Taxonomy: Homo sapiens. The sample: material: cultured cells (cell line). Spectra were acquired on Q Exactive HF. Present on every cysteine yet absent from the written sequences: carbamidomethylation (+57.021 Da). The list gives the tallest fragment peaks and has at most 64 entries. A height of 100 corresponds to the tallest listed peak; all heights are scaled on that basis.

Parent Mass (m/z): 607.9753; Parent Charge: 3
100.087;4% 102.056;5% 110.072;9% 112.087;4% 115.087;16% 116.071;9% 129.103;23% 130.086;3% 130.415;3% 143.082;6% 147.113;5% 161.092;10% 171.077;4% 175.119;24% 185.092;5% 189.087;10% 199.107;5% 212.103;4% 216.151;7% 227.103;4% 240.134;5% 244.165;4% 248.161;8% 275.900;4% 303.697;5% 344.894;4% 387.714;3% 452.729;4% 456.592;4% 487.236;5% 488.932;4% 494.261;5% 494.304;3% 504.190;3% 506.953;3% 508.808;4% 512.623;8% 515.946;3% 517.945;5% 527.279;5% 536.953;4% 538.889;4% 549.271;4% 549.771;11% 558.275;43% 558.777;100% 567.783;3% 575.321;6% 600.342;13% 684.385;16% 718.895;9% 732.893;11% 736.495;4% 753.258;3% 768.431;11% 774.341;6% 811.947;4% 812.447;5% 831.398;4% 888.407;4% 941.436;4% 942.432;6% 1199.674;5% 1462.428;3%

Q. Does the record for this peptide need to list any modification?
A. Yes, this peptide has phosphorylation on S4.

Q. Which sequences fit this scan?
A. TSVS[Phospho]PAPDKTKRPETK (99%)

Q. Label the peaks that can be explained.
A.
m/z 102.056: immonium E
m/z 112.087: immonium R-NH3
m/z 116.071: y(2)-NH3^2
m/z 129.103: y(1)-H2O
m/z 130.086: y(1)-NH3
m/z 147.113: y(1)
m/z 161.092: a(2)
m/z 171.077: b(2)-H2O
m/z 189.087: b(2)
m/z 248.161: y(2)
m/z 494.304: y(8)^2
m/z 575.321: prec-H3PO4^3
m/z 600.342: y(10)^2
m/z 684.385: y(12)^2
m/z 718.895: y(13)-H3PO4^2
m/z 768.431: y(14)-H3PO4^2
m/z 811.947: y(15)-H3PO4^2
m/z 812.447: y(15)-H3PO4^2+i
m/z 1199.674: y(10)

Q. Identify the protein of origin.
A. Zinc finger protein 217 (ZNF217, O75362), residues 845 to 860.

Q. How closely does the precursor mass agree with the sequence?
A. Error +0.4 ppm vs. calculated m/z 607.9751.

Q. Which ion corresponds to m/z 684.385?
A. m/z 684.385 is due to y(12)^2, that is, the last 12 residues (PAPDKTKRPETK), charge 2+.